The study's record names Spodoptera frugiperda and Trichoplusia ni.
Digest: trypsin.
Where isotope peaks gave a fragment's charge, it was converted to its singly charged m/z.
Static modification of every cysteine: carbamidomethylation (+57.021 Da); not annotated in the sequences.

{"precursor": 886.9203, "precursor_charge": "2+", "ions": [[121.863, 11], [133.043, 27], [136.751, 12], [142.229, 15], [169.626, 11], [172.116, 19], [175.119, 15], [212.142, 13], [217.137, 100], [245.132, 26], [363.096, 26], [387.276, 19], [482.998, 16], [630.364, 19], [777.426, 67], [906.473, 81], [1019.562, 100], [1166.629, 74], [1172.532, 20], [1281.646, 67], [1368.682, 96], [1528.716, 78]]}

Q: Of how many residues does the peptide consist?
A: The peptide is 14 residues long.

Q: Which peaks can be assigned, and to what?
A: 133.043 C(cam) immonium; 175.119 y_1+; 217.137 a_2+; 245.132 b_2+; 363.096 internal CSD; 387.276 y_3+; 630.364 y_5+; 777.426 y_6+; 906.473 y_7+; 1019.562 y_8+; 1166.629 y_9+; 1281.646 y_10+; 1368.682 y_11+; 1528.716 y_12+

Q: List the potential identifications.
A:
- MICSDFLEFQDVLR | 0.99

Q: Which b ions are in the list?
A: b2.

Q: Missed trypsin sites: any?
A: No site was missed.

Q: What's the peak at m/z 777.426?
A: The peak at m/z 777.426 belongs to y_6+, i.e. the last 6 residues (FQDVLR), charge 1+.